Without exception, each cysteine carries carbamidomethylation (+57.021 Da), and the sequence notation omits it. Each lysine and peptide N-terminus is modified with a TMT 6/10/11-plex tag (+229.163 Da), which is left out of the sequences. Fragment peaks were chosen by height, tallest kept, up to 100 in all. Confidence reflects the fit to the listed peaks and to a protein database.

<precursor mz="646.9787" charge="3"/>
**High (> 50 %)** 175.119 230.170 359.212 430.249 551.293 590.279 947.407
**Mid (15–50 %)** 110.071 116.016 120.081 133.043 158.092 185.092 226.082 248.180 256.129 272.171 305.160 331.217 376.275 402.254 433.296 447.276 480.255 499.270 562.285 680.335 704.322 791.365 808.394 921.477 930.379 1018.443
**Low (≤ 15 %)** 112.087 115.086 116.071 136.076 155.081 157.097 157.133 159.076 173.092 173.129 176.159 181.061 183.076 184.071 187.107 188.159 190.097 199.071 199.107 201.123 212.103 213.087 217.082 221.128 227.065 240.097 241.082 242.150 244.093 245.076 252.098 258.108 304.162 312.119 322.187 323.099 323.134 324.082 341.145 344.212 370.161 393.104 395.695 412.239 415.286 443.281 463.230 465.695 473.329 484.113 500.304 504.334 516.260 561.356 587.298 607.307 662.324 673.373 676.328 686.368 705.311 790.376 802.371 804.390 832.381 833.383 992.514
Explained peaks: [(175.119, "y1 +R"), (322.187, "y2 +F"), (480.255, "y4 +GT"), (551.293, "y5 +A"), (680.335, "y6 +E"), (808.394, "y7 +Q"), (921.477, "y8 +L"), (992.514, "y9 +A"), (359.212, "b1 +E"), (430.249, "b2 +A"), (590.279, "b3 +C"), (704.322, "b4 +N"), (832.381, "b5 +Q"), (947.407, "b6 +D"), (1018.443, "b7 +A"), (158.092, "y1-17"), (305.160, "y2-17"), (463.230, "y4-17"), (662.324, "y6-18"), (790.376, "y7-18"), (791.365, "y7-17"), (395.695, "y7-18^2"), (412.239, "b2-18"), (930.379, "b6-17"), (331.217, "a1"), (402.254, "a2"), (562.285, "a3"), (676.328, "a4"), (804.390, "a5"), (159.076, "int GT"), (240.097, "int QE-18"), (242.150, "int LQ"), (244.093, "int QD"), (258.108, "int QE"), (112.087, "imm(R-17)"), (120.081, "imm(F)"), (133.043, "imm(C(cam))"), (230.170, "tag ion"), (833.383, "b5+i")]
Proposed sequence: EACNQDALQEAGTFR (confidence 0.99)
Modifications: only the fixed ones
Elemental formula: C77[13C]4H128N23[15N]O29S
Error: +2.0 ppm
Explained intensity: 57%
Species: Homo sapiens
Observed mass: 1937.914 Da
Order not fixed by the main ion series: G12-T13

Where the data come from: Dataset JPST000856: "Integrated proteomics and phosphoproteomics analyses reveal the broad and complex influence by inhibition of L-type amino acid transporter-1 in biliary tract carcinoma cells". Source organism: Homo sapiens. Conditions of this sample: strain: KKU-100; material: biliary tract cancer cells; extract: whole proteome. Protease used: trypsin. Note that the instrument was Q Exactive.